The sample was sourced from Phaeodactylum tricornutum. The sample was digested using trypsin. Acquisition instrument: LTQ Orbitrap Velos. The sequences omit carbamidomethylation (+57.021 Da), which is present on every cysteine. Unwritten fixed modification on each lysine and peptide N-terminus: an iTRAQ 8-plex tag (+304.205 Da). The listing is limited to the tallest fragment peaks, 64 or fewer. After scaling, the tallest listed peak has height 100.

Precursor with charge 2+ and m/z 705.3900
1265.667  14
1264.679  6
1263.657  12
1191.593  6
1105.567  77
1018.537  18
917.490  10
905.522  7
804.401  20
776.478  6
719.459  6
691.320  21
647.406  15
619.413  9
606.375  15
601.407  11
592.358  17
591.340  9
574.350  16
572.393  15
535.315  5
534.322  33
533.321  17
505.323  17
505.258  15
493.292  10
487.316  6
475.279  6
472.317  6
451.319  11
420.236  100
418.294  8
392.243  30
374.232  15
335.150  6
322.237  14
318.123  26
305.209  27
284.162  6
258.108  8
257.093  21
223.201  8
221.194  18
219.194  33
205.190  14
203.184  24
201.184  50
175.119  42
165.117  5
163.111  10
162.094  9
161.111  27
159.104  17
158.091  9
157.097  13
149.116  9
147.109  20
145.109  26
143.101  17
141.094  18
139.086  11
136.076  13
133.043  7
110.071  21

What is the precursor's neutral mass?
The m/z less the proton mass (1.00728), all multiplied by 2, is 1408.765 Da.

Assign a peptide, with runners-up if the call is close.
STIIGEAVCR
Assignment confidence: secure
Runners-up: nothing close

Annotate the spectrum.
y1 = 175.119 | y2 = 335.150 | y4 = 505.258 | y6 = 691.320 | y7 = 804.401 | y8 = 917.490 | y9 = 1018.537 | b1 = 392.243 | b2 = 493.292 | b3 = 606.375 | b4 = 719.459 | b5 = 776.478 | b6 = 905.522 | y1-NH3 = 158.091 | y2-NH3 = 318.123 | b2-H2O = 475.279 | int GEA = 258.108 | C(cam) immonium = 133.043

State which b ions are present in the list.
b1, b2, b3, b4, b5 and b6.

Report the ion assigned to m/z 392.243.
The identity of the m/z 392.243 peak is b1: the first residue (S), charge 1+.